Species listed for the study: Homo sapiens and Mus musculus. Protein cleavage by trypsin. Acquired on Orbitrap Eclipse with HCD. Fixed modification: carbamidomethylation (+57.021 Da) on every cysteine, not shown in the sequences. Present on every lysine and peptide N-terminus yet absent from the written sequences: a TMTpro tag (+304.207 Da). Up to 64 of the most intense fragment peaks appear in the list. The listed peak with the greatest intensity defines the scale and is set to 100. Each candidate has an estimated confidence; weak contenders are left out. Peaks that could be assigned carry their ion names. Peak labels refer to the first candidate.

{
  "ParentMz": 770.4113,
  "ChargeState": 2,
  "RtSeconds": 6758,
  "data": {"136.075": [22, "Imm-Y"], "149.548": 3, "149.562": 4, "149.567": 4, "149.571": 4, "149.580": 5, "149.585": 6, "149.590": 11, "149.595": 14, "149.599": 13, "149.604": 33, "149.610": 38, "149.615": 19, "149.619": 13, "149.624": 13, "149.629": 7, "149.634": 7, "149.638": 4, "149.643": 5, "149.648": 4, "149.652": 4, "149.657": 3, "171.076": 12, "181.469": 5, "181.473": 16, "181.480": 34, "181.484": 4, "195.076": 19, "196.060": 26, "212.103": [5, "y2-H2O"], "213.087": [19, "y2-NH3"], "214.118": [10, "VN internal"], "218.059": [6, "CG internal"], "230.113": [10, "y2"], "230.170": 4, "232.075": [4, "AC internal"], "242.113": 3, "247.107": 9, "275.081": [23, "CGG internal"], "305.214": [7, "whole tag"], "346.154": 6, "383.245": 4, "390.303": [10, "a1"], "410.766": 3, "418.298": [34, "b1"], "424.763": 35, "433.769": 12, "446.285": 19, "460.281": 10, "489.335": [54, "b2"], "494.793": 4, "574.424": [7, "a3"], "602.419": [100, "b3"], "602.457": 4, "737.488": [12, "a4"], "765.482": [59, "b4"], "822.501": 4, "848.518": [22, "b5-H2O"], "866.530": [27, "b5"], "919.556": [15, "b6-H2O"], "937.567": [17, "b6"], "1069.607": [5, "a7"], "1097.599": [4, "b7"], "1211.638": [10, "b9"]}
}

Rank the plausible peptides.
LALYTACGGVNP
Chance of being right: 99%

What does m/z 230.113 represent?
m/z: 230.113 | Ion: y2 | Description: the last 2 residues (NP), charge 1+